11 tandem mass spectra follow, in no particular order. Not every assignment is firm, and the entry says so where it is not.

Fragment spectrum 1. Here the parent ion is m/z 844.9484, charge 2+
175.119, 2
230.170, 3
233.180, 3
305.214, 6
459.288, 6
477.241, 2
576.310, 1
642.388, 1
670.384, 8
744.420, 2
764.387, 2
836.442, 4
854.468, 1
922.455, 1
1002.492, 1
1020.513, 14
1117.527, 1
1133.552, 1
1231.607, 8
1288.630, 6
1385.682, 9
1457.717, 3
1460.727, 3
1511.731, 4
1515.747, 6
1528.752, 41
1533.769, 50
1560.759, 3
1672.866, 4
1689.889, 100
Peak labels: 175.119 y1, 477.241 y5, 576.310 y6, 764.387 y8, 922.455 y10, 1133.552 y12, 459.288 b2, 670.384 b4, 854.468 b6, 1002.492 y11-NH3, 642.388 a4, 305.214 whole tag
Sequence: [TMTpro]-PGPNPSATSVGASSR - very likely
Matched intensity: 11%

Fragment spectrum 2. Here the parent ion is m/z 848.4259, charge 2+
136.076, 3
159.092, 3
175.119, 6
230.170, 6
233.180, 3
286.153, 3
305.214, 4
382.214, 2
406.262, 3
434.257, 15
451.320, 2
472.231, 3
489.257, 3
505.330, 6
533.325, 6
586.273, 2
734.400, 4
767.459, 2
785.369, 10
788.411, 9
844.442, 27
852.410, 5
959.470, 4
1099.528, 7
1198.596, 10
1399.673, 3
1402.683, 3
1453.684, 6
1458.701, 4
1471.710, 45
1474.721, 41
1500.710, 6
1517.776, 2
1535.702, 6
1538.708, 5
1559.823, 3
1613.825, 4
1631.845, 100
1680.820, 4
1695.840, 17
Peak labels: 175.119 y1, 489.257 y4, 844.442 y7, 959.470 y8, 434.257 b1, 533.325 b2, 852.410 b5, 286.153 y3-NH3, 472.231 y4-NH3, 586.273 y5-NH3, 1099.528 y10-CH4SO, 1198.596 y11-CH4SO, 788.411 b5-CH4SO, 406.262 a1, 505.330 a2, 1695.840 prec, 159.092 imm(W), 305.214 whole tag
Sequence: [TMTpro]-EVGM[Oxidation]DLQNWGAR - near certain
Matched intensity: 34%

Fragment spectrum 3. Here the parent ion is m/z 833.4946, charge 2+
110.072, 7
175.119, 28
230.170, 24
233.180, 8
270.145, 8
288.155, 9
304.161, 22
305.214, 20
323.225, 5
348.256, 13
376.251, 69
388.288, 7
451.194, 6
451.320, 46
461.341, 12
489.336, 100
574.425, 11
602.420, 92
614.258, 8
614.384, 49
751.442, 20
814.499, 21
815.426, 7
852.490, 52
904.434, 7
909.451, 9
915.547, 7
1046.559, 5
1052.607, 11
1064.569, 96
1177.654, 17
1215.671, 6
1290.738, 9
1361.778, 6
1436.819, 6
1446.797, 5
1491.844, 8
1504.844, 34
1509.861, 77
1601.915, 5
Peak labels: 451.320 y1, 614.384 y2, 751.442 y3, 852.490 y4, 1064.569 y6, 1177.654 y7, 1290.738 y8, 376.251 b1, 489.336 b2, 602.420 b3, 814.499 b5, 915.547 b6, 1052.607 b7, 1215.671 b8, 1046.559 y6-H2O, 348.256 a1, 461.341 a2, 574.425 a3, 451.194 int(PDTH), 614.258 int(PDTHY), 110.072 imm(H), 305.214 whole tag
Sequence: [TMTpro]-AIIPDTHYK[TMTpro] - near certain
Matched intensity: 71%

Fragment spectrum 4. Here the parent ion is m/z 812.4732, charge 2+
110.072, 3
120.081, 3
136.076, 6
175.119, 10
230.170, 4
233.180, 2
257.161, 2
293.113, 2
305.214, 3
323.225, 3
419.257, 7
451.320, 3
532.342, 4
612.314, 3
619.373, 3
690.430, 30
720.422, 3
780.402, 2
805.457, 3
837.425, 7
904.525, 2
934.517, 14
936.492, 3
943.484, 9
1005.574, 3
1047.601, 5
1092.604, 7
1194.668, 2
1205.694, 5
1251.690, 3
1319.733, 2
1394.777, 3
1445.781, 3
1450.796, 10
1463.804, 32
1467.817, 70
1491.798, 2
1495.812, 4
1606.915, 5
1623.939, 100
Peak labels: 175.119 y1, 690.430 y6, 805.457 y7, 904.525 y8, 1005.574 y9, 1092.604 y10, 1205.694 y11, 419.257 b1, 532.342 b2, 619.373 b3, 720.422 b4, 934.517 b6, 1047.601 b7, 1194.668 b8, 1251.690 b9, 257.161 y2-NH3, 1623.939 prec, 120.081 imm(F), 305.214 whole tag
Sequence: [TMTpro]-NLSTVDLFGVVR - near certain
Matched intensity: 54%

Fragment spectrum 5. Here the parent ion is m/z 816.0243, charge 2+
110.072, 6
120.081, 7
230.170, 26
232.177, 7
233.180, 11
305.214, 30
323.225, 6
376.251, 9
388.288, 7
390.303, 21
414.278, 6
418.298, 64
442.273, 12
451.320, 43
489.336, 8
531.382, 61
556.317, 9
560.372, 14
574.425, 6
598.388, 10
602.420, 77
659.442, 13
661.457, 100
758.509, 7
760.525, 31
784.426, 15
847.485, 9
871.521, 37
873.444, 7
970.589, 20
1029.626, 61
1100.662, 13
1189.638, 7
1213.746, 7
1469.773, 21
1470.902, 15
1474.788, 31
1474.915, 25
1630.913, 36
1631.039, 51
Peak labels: 451.320 y1, 661.457 y3, 760.525 y4, 1029.626 y7, 1100.662 y8, 1213.746 y9, 418.298 b1, 531.382 b2, 602.420 b3, 871.521 b6, 970.589 b7, 390.303 a1, 574.425 a3, 1631.039 prec, 305.214 whole tag
Sequence: [TMTpro]-LLAPGDVPLK[TMTpro] - near certain
Matched intensity: 66%

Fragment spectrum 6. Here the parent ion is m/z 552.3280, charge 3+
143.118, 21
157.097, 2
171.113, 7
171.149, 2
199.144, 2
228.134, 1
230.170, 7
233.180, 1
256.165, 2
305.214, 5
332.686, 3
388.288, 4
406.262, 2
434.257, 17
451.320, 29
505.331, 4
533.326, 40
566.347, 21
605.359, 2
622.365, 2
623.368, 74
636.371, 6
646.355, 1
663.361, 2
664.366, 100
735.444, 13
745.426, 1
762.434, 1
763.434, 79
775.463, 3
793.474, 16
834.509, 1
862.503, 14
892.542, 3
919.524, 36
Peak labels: 451.320 y1, 566.347 y2, 623.368 y3, 793.474 y5, 892.542 y6, 434.257 b1, 533.326 b2, 664.366 b3, 763.434 b4, 862.503 b5, 919.524 b6, 605.359 y3-H2O, 775.463 y5-H2O, 646.355 b3-H2O, 745.426 b4-H2O, 406.262 a1, 505.331 a2, 636.371 a3, 735.444 a4, 834.509 a5, 143.118 int(GI-CO), 157.097 int(VG), 171.113 int(GI), 171.149 int(VV-CO), 199.144 int(VV), 228.134 int(GIG), 256.165 int(VVG), 305.214 whole tag
Sequence: [TMTpro]-EVMVVGIGDK[TMTpro] - near certain
Matched intensity: 96%

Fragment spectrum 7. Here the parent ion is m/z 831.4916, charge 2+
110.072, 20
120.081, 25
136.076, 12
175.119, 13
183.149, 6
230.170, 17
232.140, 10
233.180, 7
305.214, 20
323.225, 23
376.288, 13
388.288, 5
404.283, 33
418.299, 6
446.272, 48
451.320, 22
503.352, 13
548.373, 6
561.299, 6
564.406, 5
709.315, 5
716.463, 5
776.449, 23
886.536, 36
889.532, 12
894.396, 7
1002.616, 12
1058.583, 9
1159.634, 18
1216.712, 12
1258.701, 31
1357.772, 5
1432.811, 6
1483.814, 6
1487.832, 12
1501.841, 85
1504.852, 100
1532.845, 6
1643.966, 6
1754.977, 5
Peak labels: 175.119 y1, 232.140 y2, 446.272 y4, 561.299 y5, 886.536 y8, 1058.583 y10, 1159.634 y11, 1258.701 y12, 404.283 b1, 503.352 b2, 776.449 b5, 889.532 b6, 1002.616 b7, 1216.712 b9, 376.288 a1, 305.214 whole tag
Sequence: [TMTpro]-VVTGDILVDITGR - near certain
Matched intensity: 43%

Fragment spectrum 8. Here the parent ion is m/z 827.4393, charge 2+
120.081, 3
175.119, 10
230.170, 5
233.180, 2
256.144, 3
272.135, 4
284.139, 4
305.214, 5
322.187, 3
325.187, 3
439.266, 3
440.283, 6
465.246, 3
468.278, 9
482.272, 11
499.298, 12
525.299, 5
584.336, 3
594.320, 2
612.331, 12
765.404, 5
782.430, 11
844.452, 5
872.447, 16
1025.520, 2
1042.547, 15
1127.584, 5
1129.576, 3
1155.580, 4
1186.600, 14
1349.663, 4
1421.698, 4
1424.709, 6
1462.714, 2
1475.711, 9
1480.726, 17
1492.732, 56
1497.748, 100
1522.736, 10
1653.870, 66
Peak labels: 175.119 y1, 499.298 y4, 782.430 y6, 1042.547 y8, 1129.576 y9, 1186.600 y10, 468.278 b1, 525.299 b2, 612.331 b3, 872.447 b5, 1155.580 b7, 272.135 y2-NH3, 482.272 y4-NH3, 765.404 y6-NH3, 1025.520 y8-NH3, 594.320 b3-H2O, 440.283 a1, 584.336 a3, 844.452 a5, 1127.584 a7, 1653.870 prec, 325.187 int(PLN), 305.214 whole tag
Sequence: [TMTpro]-YGSPYPWPLNR - near certain
Matched intensity: 49%

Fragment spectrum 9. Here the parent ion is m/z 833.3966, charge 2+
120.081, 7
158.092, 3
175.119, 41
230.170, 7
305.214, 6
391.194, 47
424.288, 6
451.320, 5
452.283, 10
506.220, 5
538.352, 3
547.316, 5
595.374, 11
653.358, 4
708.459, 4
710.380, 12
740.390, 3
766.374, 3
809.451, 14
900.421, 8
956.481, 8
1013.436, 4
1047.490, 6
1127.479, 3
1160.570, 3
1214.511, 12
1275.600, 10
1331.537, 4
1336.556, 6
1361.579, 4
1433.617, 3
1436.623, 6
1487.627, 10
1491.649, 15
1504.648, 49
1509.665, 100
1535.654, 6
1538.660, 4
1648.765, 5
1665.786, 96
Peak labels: 175.119 y1, 391.194 y3, 506.220 y4, 766.374 y6, 1013.436 y8, 1127.479 y9, 1214.511 y10, 452.283 b1, 653.358 b3, 740.390 b4, 900.421 b5, 1047.490 b6, 1160.570 b7, 1275.600 b8, 158.092 y1-NH3, 424.288 a1, 1665.786 prec, 120.081 imm(F), 305.214 whole tag
Sequence: [TMTpro]-FSNSC[Carbamidomethyl]FLDTDR - near certain
Matched intensity: 50%

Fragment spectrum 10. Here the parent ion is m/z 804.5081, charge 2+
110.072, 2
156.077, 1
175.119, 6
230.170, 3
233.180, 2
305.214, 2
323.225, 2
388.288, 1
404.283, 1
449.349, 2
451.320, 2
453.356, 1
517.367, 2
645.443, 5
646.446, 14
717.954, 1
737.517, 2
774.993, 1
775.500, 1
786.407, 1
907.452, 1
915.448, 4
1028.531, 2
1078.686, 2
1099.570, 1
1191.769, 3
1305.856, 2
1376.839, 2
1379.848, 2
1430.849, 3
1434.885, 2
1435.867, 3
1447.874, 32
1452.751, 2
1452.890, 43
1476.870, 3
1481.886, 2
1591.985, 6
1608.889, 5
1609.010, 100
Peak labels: 175.119 y1, 737.517 b1, 1078.686 b4, 1191.769 b5, 305.214 whole tag
Sequence: [TMTpro]-K[TMTpro]VQNILER - likely / [TMTpro]-K[TMTpro]LNNLLER - long shot

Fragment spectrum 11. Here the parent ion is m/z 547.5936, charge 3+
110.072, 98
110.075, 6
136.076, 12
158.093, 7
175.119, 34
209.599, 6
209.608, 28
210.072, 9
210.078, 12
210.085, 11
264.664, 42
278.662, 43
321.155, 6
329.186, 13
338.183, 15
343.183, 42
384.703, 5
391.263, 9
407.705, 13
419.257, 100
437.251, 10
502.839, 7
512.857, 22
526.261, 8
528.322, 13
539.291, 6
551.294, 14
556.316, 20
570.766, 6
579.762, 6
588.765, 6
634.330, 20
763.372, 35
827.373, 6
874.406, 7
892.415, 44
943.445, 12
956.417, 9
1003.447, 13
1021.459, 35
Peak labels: 175.119 y1, 338.183 y2, 437.251 y3, 551.294 y4, 827.373 y6, 956.417 y7, 419.257 b1, 556.316 b2, 278.662 b2^2, 343.183 b3^2, 407.705 b4^2, 943.445 b5, 158.093 y1-NH3, 321.155 y2-NH3, 634.330 y5-CH4SO, 763.372 y6-CH4SO, 892.415 y7-CH4SO, 1021.459 y8-CH4SO, 539.291 b2-NH3, 391.263 a1, 528.322 a2, 526.261 prec-CH4SO^3, 110.072 imm(H), 136.076 imm(Y)
Sequence: [TMTpro]-NHEEEM[Oxidation]NVYR - near certain
Matched intensity: 75%

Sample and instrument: Source organism: Python bivittatus. Digestion enzyme: trypsin. Instrument: Q Exactive HF-X. Fragment peaks have been charge-reduced to 1+ wherever their charge could be determined.